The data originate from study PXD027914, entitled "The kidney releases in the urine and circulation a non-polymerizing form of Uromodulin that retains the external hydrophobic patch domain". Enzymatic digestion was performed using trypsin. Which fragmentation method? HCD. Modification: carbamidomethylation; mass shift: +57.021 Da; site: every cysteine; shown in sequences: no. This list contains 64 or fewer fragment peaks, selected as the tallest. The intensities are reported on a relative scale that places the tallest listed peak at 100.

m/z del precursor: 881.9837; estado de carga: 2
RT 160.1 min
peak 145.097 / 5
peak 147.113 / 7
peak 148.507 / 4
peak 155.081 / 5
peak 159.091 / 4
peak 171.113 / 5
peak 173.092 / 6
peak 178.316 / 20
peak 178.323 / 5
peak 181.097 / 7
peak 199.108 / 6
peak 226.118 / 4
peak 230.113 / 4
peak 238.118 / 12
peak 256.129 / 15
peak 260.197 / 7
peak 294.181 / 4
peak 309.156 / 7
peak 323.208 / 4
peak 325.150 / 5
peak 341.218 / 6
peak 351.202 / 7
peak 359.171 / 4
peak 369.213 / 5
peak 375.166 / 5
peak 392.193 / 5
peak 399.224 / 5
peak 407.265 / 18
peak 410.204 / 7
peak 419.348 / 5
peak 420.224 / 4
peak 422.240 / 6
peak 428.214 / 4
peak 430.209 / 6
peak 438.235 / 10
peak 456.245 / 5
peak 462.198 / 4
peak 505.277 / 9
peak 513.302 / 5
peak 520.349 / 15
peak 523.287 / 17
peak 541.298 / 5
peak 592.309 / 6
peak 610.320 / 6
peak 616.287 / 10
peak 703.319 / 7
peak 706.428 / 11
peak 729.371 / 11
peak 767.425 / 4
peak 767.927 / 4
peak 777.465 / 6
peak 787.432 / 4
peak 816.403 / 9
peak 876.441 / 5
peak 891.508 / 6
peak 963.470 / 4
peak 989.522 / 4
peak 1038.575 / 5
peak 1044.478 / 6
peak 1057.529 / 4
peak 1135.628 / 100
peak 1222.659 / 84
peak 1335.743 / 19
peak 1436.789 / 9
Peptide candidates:
1) TAGPTLSPFNAWIFLK 0.95
Elemental formula: C86H127N19O21 | Calculated monoisotopic mass: 1761.9454 Da | Precursor mass error: +4.2 ppm | Matched intensity: 75% | Measured neutral mass: 1761.953 Da | Order taken from the database: T1-A2
Fragment annotation:
147.113,y1
260.197,y2
407.265,y3
520.349,y4
706.428,y5
777.465,y6
891.508,y7
1038.575,y8
1135.628,y9
1222.659,y10
1335.743,y11
1436.789,y12
767.425,y13^2
173.092,b2
230.113,b3
428.214,b5
541.298,b6
1057.529,b11
155.081,b2-H2O
309.156,b4-H2O
410.204,b5-H2O
523.287,b6-H2O
610.320,b7-H2O
145.097,a2
513.302,a6
171.113,int PT-CO
181.097,int PT-H2O
199.108,int PT
226.118,int AGP
238.118,int GPT-H2O
256.129,int GPT
359.171,int PFN
369.213,int GPTL
399.224,int PTLS
430.209,int PFNA
616.287,int PFNAW
729.371,int PFNAWI
159.091,imm(W)
767.927,y13^2 M+1